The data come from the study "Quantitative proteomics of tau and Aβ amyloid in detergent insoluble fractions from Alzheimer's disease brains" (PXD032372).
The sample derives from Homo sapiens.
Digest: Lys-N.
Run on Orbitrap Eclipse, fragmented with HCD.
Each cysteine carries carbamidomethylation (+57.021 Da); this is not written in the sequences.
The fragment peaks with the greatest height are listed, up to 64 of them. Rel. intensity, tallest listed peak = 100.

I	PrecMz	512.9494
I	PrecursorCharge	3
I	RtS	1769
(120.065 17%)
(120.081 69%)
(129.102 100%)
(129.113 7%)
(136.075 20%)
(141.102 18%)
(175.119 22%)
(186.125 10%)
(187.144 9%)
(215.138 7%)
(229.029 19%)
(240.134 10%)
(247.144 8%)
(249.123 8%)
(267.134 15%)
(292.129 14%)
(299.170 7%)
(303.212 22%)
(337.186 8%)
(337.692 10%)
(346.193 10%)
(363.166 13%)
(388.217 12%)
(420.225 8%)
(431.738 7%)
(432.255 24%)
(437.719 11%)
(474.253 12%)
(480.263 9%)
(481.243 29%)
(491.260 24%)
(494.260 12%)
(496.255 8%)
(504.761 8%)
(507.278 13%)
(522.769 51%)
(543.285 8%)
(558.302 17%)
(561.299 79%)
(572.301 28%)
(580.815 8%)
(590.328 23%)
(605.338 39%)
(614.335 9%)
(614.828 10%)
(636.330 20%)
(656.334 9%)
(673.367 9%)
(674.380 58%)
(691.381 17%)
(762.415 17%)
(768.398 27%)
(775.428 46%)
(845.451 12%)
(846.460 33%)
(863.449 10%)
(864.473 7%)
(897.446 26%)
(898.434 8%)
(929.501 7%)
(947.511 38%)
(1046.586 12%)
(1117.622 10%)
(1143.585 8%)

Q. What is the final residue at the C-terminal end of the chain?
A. R, arginine.

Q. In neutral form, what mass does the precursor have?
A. 1535.826 Da, obtained as 3 × (m/z − 1.00728).

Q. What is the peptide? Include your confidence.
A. KYQAVTATLEEKR 0.99

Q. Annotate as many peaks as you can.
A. 129.113: imm. R, 136.075: imm. Y, 175.119: y1, 187.144: TL-CO internal, 215.138: TL internal, 292.129: YQ internal, 299.170: QAV internal, 303.212: y2, 337.186: b6-H2O^2, 337.692: y5^2, 346.193: b6^2, 363.166: YQA internal, 388.217: y6^2, 420.225: b3, 432.255: y3, 474.253: y8^2, 480.263: b9-NH3^2, 491.260: b4, 507.278: precursor-NH3^3, 543.285: y4-H2O, 561.299: y4, 590.328: b5, 614.335: y11-H2O^2, 614.828: y11-NH3^2, 673.367: b6-H2O, 674.380: y5, 691.381: b6, 762.415: b7, 775.428: y6, 845.451: b8-H2O, 846.460: y7, 863.449: b8, 929.501: y8-H2O, 947.511: y8, 1046.586: y9, 1117.622: y10

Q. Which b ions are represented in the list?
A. b3, b4, b5, b6, b7 and b8.